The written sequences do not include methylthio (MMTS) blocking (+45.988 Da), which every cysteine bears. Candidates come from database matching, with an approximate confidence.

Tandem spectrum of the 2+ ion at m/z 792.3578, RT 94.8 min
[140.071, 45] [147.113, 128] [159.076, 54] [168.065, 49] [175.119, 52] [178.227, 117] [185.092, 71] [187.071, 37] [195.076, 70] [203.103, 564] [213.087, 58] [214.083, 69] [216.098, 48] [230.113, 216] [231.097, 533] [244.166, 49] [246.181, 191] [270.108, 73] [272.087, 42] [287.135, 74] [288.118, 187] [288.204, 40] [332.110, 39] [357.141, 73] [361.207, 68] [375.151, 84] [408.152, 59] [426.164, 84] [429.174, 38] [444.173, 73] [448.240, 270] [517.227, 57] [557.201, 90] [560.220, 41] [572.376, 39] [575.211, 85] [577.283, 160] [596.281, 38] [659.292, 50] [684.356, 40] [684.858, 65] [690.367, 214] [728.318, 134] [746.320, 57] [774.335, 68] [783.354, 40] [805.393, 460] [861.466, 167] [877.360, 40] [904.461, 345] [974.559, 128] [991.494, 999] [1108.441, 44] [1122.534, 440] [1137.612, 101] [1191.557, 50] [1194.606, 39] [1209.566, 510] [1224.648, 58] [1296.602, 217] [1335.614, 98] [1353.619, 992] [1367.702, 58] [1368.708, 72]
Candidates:
- TQ(+0.98)GSSMSVDLESDVK - 0.95
Modified residues: deamidation on Q2
Molecular formula: C63H106N16O29S
Monoisotopic mass: 1582.7032 Da
Intensity explained: 74%
Cleavages seen: 13 of 14
Source protein: DNA topoisomerase 2-alpha (Top2a, Q8CCE5)
Location: 868-882
Taxon: Mus musculus
Order not shown by the fragments: T1-Q2
Interpreted peaks:
| m/z | ion |
|---|---|
| 147.113 | y(1) |
| 159.076 | Q(+0.98)G-CO internal |
| 187.071 | Q(+0.98)G internal |
| 203.103 | a(2) |
| 213.087 | b(2)-H2O |
| 231.097 | b(2) |
| 246.181 | y(2) |
| 270.108 | b(3)-H2O |
| 288.118 | b(3) |
| 332.110 | ESD internal |
| 357.141 | b(4)-H2O |
| 361.207 | y(3) |
| 375.151 | b(4) |
| 444.173 | b(5)-H2O |
| 448.240 | y(4) |
| 575.211 | b(6)-H2O |
| 577.283 | y(5) |
| 596.281 | y(11)-H2O++ |
| 690.367 | y(6) |
| 783.354 | precursor-H2O++ |
| 805.393 | y(7) |
| 904.461 | y(8) |
| 991.494 | y(9) |
| 1122.534 | y(10) |
| 1191.557 | y(11)-H2O |
| 1209.566 | y(11) |
| 1296.602 | y(12) |
| 1335.614 | y(13)-H2O |
| 1353.619 | y(13) |

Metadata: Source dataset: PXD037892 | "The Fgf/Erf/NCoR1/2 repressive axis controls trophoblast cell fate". This one is from Mus musculus. The sample: strain: TSGFP trophoblast stem cell line; material: trophoblast stem cells; genotype: Tbl1x-3xFlag overexpression; treatment: PD0325901; dose: 3 µM; extract: anti-FLAG co-immunoprecipitation of nuclear extract, on-bead digest; method: Orbitrap Fusion Lumos. The peptides result from digestion with trypsin. The method of fragmentation was HCD.